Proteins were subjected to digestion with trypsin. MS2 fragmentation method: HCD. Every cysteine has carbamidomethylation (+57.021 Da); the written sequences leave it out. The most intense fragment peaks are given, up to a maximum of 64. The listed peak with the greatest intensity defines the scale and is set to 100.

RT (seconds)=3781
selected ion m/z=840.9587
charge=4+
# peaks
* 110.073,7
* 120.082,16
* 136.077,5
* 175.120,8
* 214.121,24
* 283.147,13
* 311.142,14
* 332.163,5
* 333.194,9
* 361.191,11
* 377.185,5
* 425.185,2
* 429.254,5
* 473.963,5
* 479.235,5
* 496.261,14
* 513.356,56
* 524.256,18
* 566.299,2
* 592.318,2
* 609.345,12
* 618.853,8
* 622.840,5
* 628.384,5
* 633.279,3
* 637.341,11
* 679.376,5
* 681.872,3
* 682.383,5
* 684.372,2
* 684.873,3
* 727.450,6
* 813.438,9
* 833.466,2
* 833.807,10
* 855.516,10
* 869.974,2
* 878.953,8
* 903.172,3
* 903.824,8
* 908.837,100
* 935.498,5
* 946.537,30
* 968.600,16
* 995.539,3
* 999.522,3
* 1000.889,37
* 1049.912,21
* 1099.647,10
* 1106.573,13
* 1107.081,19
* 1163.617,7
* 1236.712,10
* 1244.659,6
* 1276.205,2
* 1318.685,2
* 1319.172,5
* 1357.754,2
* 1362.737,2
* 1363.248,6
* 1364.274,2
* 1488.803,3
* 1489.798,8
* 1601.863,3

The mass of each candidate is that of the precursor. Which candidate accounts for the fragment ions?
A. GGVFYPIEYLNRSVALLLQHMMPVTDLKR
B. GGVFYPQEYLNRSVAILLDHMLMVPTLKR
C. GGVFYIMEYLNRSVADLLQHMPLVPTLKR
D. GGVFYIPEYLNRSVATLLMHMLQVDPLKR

Candidate D, GGVFYIPEYLNRSVATLLMHMLQVDPLKR.

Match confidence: confident, 99%
Matched peaks: 110.073 -> immonium H | 120.082 -> immonium F | 136.077 -> immonium Y | 175.120 -> y1 | 214.121 -> b3 | 283.147 -> internal FY-CO | 311.142 -> internal FY | 333.194 -> a4 | 361.191 -> b4 | 496.261 -> a5 | 513.356 -> y4 | 524.256 -> b5 | 609.345 -> a6 | 618.853 -> y10(2+) | 628.384 -> y5 | 637.341 -> b6 | 684.372 -> y11(2+) | 684.873 -> y11(2+) 13C | 727.450 -> y6 | 833.466 -> y21(3+) | 855.516 -> y7 | 908.837 -> y23(3+) | 946.537 -> y24(3+) | 968.600 -> y8 | 1000.889 -> y25(3+) | 1049.912 -> y26(3+) | 1099.647 -> y9 | 1236.712 -> y10 | 1244.659 -> b22-H2O(2+) | 1362.737 -> y23(2+) | 1363.248 -> y23(2+) 13C